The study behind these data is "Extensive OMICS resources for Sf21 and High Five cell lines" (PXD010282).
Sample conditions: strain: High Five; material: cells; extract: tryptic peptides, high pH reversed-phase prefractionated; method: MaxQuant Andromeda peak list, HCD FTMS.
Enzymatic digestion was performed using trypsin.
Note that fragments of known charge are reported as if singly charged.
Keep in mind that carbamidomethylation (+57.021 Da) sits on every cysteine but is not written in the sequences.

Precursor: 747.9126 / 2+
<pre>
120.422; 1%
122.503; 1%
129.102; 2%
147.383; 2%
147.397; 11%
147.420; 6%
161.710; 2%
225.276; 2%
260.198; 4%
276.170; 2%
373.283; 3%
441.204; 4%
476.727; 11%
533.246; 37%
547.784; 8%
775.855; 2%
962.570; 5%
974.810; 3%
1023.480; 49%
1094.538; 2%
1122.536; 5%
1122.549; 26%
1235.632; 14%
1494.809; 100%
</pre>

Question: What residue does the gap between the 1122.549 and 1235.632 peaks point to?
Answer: The step is 113.083; leucine or isoleucine (L/I) has residue mass 113.084 and matches it.

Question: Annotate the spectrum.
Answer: 260.198 [y2], 373.283 [y3], 533.246 [b4], 441.204 [b7(2+)], 476.727 [b8(2+)], 1023.480 [b9], 1122.549 [b10], 1235.632 [b11], 129.102 [y1-18]

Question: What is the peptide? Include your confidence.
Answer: FRNDPHNAAVLLK
Probability: 99%